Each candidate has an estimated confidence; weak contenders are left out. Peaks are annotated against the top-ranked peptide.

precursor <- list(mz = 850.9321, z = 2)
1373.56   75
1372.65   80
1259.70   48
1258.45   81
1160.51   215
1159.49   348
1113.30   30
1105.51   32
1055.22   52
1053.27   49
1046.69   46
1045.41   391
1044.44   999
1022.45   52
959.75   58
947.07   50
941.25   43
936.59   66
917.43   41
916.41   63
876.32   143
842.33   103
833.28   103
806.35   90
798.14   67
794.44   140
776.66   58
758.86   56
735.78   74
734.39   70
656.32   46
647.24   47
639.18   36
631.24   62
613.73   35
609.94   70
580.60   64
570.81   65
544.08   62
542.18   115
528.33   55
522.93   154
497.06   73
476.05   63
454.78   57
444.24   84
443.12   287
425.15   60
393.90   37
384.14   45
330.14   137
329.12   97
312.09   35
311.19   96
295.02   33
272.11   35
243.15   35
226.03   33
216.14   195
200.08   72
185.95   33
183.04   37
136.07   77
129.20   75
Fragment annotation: 183.04 (b2-H2O+); 311.19 (b3-H2O+); 329.12 (b3+); 425.15 (b4-H2O+); 443.12 (b4+); 444.24 (b4+ isotope); 522.93 (y11++); 542.18 (b5+); 639.18 (b6-H2O+); 647.24 (y6+); 734.39 (y7+); 794.44 (y16++); 876.32 (y9+); 1044.44 (y11+); 1045.41 (y11+ isotope); 1159.49 (y12+); 1160.51 (y12+ isotope); 1258.45 (y13+); 1372.65 (y14+); 1373.56 (y14+ isotope)
Shortlist:
#1 [Acetyl]-ASQNVDPAAASSVASRK | 99%
Modified residues: acetylation on the N-terminus | Molecular formula: C69H117N23O27 | Monoisotopic mass: 1699.8489 Da | Mass error: +0.4 ppm | Intensity explained: 57% | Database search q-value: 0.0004 | Source protein: Ubiquitin-conjugating enzyme E2 C (ube2c, P56616) | Residues: 2-18 | Species: Xenopus laevis | Residues the ladder does not order: S2-Q3, P7-A8, S12-K17

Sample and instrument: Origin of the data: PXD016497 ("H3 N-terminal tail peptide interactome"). Origin (species): Xenopus laevis. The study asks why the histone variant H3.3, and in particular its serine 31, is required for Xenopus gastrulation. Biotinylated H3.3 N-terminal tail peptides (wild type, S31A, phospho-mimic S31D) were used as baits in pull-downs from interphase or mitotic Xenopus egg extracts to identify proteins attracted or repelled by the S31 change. Sample conditions: material: egg extract; extract: biotinylated H3.3 N-terminal tail peptide pull-down, streptavidin beads. Digest: trypsin. Measured on Orbitrap Fusion (HCD). Fragment tolerance: 0.5 m/z.